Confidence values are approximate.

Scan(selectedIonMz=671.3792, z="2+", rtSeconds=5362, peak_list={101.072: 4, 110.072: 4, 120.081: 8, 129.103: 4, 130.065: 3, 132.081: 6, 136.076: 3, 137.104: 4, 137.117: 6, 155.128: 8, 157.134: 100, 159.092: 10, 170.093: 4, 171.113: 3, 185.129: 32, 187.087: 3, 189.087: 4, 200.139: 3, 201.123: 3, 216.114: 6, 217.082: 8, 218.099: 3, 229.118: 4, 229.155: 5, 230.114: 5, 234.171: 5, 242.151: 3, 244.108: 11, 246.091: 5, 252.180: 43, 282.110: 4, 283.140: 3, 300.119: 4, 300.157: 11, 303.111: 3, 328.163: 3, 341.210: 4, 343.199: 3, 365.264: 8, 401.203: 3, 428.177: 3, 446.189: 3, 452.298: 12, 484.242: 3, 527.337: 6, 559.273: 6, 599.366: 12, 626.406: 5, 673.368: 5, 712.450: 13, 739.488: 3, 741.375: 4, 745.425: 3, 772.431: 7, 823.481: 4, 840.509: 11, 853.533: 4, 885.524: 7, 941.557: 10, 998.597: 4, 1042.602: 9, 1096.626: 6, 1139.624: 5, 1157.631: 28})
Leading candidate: AIDTTQLFSLPK[Label:13C(6)15N(2)]
Match probability: 0.99
Protein's organism: Homo sapiens; Precursor neutral mass: 1340.744 Da; Residues the ladder does not order: A1-I2
What each peak is:
157.13 → a2+
252.18 → y2+
185.13 → b2+
1157.63 → y10+
712.45 → y6+
599.37 → y5+
452.30 → y4+
840.51 → y7+
300.16 → b3+
941.56 → y8+
1042.60 → y9+
120.08 → F immonium
217.08 → DT internal
365.26 → y3+
155.13 → y1+
137.12 → y1-H2O+
230.11 → TQ internal
234.17 → y2-H2O+
1139.62 → y10-H2O+
229.12 → ID internal
101.07 → Q immonium
189.09 → DT-CO internal
823.48 → y7-NH3+
401.20 → b4+
484.24 → b5-H2O+
343.20 → TQL internal
201.12 → SL internal
446.19 → DTTQ internal
242.15 → QL internal

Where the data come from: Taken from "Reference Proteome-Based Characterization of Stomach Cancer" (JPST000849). The sample analysed here came from Homo sapiens. Conditions of this sample: strain: SNU-1; material: cells; health: stomach cancer; fraction: fraction 7. The digesting enzyme was trypsin. Fragment spectra were generated by HCD and measured on Q Exactive.